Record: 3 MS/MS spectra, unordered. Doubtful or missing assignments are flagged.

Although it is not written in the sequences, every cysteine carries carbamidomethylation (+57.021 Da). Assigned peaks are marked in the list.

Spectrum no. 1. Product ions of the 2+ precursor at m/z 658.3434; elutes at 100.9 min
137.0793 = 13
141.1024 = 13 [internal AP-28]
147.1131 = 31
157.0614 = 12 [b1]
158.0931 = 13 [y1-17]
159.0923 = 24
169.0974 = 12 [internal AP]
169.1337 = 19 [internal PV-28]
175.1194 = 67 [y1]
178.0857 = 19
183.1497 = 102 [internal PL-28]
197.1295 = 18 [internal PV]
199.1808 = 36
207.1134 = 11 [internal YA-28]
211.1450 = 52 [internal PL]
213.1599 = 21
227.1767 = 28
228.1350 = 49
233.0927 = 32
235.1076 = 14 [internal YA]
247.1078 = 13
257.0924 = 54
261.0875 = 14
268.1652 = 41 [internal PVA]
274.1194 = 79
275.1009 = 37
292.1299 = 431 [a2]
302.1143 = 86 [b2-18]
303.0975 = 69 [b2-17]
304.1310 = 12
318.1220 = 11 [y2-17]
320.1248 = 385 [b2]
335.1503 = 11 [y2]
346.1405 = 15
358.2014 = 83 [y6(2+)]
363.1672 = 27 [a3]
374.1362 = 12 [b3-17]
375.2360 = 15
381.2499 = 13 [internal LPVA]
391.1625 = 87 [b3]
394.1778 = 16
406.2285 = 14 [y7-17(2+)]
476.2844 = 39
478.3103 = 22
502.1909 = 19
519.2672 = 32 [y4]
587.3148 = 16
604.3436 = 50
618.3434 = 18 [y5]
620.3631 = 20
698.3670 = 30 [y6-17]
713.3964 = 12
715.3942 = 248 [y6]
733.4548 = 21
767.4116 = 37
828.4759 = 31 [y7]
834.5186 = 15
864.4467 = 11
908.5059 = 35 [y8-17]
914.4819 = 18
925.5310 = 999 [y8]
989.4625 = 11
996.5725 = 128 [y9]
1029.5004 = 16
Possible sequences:
- (+42.01)-NYAPLPVALCR	80%
Neutral mass: 1314.672 Da

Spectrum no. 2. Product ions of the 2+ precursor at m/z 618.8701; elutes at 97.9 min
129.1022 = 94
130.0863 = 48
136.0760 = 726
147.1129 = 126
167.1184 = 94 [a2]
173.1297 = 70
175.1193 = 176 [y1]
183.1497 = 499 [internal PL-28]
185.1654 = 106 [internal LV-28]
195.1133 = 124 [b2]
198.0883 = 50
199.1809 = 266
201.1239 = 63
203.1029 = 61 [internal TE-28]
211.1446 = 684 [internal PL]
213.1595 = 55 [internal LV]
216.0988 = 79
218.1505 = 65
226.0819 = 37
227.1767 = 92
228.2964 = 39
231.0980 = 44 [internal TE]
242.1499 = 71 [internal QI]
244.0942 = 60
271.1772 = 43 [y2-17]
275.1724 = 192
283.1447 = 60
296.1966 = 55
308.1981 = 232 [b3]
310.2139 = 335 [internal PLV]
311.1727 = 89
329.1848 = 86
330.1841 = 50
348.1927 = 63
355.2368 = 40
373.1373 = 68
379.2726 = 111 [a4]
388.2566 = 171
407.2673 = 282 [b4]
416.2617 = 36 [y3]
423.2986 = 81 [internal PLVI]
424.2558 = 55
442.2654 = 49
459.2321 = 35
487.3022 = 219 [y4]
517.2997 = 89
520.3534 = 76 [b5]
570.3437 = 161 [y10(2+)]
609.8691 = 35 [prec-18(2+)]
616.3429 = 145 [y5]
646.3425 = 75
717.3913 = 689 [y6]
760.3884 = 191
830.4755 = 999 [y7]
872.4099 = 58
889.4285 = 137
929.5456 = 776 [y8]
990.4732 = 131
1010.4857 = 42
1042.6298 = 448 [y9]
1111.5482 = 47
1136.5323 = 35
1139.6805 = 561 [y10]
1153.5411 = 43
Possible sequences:
- PPLVITEAQIR	99%
Taxon: Bombyx mori | Neutral mass: 1235.726 Da | Termini: one end was not made by the enzyme | Order not shown by the fragments: Q9-I10

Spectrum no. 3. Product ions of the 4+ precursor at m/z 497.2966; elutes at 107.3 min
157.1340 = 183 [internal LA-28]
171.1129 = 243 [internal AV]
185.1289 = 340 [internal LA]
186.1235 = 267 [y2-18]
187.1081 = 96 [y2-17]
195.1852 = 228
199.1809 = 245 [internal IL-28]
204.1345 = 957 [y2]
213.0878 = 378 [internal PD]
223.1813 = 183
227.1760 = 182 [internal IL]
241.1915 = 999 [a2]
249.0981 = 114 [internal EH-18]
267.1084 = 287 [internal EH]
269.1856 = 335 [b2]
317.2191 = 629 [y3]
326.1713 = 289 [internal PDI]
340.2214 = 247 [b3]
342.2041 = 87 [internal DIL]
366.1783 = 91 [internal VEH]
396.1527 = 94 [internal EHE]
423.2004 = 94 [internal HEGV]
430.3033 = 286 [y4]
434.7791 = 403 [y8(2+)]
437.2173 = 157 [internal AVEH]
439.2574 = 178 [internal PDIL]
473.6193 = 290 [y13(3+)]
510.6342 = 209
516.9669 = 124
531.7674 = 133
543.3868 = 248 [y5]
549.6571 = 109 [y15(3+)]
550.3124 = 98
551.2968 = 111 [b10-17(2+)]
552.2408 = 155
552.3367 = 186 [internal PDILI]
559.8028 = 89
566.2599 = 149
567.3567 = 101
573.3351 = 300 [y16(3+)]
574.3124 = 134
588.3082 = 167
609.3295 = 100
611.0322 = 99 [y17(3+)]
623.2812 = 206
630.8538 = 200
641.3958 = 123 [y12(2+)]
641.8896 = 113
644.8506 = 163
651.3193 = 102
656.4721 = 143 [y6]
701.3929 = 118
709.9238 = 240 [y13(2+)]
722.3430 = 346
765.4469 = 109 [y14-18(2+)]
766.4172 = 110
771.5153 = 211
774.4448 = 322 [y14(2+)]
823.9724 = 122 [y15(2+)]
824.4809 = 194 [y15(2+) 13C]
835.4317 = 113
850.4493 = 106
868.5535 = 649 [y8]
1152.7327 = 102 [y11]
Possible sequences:
- (+42.01)-LLAVEHEGVKPDILILGK	75%
Neutral mass: 1985.157 Da

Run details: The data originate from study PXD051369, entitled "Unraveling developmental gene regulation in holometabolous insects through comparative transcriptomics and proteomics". The sample was obtained from Bombyx mori. Recorded for this sample: material: whole animal; time: pupa, day 3 post-pupation; stage: pupa. Cleavage enzyme: trypsin. MS instrument: Orbitrap Exploris 480 | fragmentation: HCD.